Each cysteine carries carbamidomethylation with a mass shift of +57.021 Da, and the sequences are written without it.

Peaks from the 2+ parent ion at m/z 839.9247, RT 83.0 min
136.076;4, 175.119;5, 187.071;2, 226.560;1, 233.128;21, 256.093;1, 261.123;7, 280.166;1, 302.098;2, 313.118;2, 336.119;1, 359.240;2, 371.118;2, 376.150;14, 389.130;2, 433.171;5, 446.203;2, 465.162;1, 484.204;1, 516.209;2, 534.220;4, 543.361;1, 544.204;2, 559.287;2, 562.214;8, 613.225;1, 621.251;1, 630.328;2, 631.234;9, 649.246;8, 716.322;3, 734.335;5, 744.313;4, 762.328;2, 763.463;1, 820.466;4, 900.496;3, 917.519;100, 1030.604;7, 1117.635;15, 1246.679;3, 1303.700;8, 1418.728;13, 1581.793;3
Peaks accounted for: {"immonium Y": 136.076, "y1": 175.119, "internal-GE": 187.071, "a2": 233.128, "b2": 261.123, "internal-DGE": 302.098, "internal-YDG": 336.119, "y3": 359.240, "b3": 376.150, "internal-DGES": 389.130, "b4": 433.171, "internal-PGGYA": 446.203, "internal-YDGE": 465.162, "a5": 534.220, "y5": 543.361, "b5-H2O": 544.204, "internal-PGGYAI": 559.287, "b5": 562.214, "a6": 621.251, "b6-H2O": 631.234, "b6": 649.246, "a7": 734.335, "b7-H2O": 744.313, "b7": 762.328, "y8": 820.466, "y9-NH3": 900.496, "y9": 917.519, "y10": 1030.604, "y11": 1117.635, "y12": 1246.679, "y13": 1303.700, "y14": 1418.728, "y15": 1581.793}
First choice: PYDGESIPGGYAIALR (confidence 0.99)
Modifications: none | Molecular formula: C76H115N19O24 | Error: -0.8 ppm | Share of listed intensity explained: 94% | Backbone bonds with an ion: 11 of 15 | Residues the ladder does not order: G9-Y11, A12-I13, A14-L15

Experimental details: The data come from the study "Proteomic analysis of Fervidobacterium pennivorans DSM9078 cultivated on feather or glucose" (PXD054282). The sample was sourced from Fervidobacterium pennivorans DSM 9078. Sample details: strain: DSM 9078; genome: CP003260. Digestion enzyme: trypsin. The experiment used Orbitrap Exploris 480 as its mass spectrometer.